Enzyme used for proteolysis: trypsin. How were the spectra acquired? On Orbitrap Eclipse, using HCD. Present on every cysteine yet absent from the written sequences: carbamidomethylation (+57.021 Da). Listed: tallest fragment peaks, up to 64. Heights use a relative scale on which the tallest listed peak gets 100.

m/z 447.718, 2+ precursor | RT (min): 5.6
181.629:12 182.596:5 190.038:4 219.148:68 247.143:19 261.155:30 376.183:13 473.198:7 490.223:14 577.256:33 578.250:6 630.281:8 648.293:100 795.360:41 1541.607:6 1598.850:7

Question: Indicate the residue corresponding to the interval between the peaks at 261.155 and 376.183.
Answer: For a gap of 115.028, the match is aspartate (D), with residue mass 115.027.

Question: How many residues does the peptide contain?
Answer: It has 9 residues.

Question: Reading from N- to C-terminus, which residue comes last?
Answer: It is lysine (K).

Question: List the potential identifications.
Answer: VFASNDGGK
Confidence: 0.99

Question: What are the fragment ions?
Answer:
* 261.155 = y3
* 376.183 = y4
* 490.223 = y5
* 577.256 = y6
* 648.293 = y7
* 795.360 = y8
* 247.143 = b2
* 473.198 = y5-NH3
* 630.281 = y7-H2O
* 219.148 = a2

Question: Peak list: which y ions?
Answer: y3, y4, y5, y6, y7 and y8.

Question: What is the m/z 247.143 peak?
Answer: m/z 247.143 is labelled b2, which refers to the first 2 residues (VF), charge 1+.

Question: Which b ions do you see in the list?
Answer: b2.